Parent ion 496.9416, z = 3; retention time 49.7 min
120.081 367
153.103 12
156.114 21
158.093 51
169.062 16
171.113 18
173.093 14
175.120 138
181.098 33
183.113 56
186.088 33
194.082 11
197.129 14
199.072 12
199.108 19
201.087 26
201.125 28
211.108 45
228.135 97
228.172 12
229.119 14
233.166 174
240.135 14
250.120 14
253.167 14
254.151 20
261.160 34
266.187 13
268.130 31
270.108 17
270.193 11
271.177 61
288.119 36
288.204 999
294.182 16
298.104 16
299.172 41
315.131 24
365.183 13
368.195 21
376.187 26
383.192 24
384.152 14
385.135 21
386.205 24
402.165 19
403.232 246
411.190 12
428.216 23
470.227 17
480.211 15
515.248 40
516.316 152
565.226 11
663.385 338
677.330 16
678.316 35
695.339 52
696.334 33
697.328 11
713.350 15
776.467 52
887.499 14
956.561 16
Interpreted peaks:
120.081 → immonium F
158.093 → y1-NH3+
171.113 → internal PT-CO
173.093 → internal AE-CO
175.120 → y1+
181.098 → internal PT-H2O
186.088 → internal NA
199.108 → internal PT
201.087 → internal AE
201.125 → internal ID-CO
211.108 → b2-NH3+
228.135 → b2+
229.119 → internal ID
233.166 → internal IF-CO
261.160 → internal IF
270.108 → internal AES-H2O
270.193 → y2-H2O+
271.177 → a3+
288.119 → internal AES
288.204 → y2+
299.172 → b3+
315.131 → internal NAE
376.187 → internal FID
386.205 → y3-NH3+
402.165 → internal NAES
403.232 → y3+
411.190 → b4-NH3+
428.216 → b4+
515.248 → b5+
516.316 → y4+
663.385 → y5+
695.339 → b7-H2O+
713.350 → b7+
776.467 → y6+
956.561 → y8-H2O+
Candidate peptides: {"LNAESPTIFIDLR": 0.99}
Intensity explained: 86%; Protein match: Dynein axonemal assembly factor 8 (DNAAF8, Q8IYS4); Protein positions: 370-382; Species: Homo sapiens; Measured neutral mass: 1487.803 Da

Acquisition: The biological material was derived from Homo sapiens. The digestion used trypsin. Fragmentation | HCD.